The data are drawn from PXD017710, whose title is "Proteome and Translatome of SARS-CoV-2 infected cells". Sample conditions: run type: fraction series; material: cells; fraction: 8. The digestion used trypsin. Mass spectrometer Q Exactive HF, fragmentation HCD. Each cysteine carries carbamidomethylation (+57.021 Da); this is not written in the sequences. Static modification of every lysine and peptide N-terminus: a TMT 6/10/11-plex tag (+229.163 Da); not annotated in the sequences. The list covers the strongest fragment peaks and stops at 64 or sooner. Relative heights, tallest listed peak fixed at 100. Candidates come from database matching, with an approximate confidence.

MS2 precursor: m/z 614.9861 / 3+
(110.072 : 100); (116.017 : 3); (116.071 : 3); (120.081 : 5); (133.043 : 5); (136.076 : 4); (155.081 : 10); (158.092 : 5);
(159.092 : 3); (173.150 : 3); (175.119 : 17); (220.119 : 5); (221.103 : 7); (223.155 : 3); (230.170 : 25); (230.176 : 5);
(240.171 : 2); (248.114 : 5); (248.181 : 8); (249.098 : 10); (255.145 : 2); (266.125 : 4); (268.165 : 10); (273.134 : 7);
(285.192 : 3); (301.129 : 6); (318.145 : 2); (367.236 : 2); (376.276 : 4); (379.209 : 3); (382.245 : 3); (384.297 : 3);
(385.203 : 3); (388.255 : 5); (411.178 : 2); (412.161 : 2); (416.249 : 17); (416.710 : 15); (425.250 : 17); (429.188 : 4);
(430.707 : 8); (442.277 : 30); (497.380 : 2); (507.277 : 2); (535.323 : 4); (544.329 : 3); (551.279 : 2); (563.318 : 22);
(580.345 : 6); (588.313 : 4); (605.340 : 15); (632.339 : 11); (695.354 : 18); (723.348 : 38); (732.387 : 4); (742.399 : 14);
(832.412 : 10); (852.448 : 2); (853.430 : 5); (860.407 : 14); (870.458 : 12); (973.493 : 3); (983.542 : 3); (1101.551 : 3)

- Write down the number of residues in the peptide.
  It contains 12 residues.

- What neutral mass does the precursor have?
  Evaluating 3 × (m/z − 1.00728) gives 1841.936 Da.

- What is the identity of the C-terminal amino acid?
  Arginine, i.e. R.

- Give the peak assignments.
  110.07 -> imm(H); 120.08 -> imm(F); 133.04 -> imm(C(cam)); 136.08 -> imm(Y); 155.08 -> internal-PG; 158.09 -> y1-NH3; 159.09 -> imm(W); 175.12 -> y1; 230.17 -> tag ion; 266.13 -> internal-QH; 268.17 -> internal-PGI; 273.13 -> internal-HY-CO; 301.13 -> internal-HY; 318.15 -> internal-YPG; 379.21 -> internal-HIQ; 388.26 -> a1; 411.18 -> internal-CHI; 416.25 -> b1; 425.25 -> y4-NH3; 429.19 -> internal-QHY; 430.71 -> b4^2; 442.28 -> y4; 535.32 -> a2; 551.28 -> b6^2; 563.32 -> b2; 588.31 -> y5-NH3; 605.34 -> y5; 695.35 -> a3; 723.35 -> b3; 742.40 -> y6; 832.41 -> a4; 853.43 -> y7-NH3; 860.41 -> b4; 870.46 -> y7; 973.49 -> b5; 983.54 -> y8; 1101.55 -> b6

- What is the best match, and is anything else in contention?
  {"WFCHIQHYPGIR": "99%"}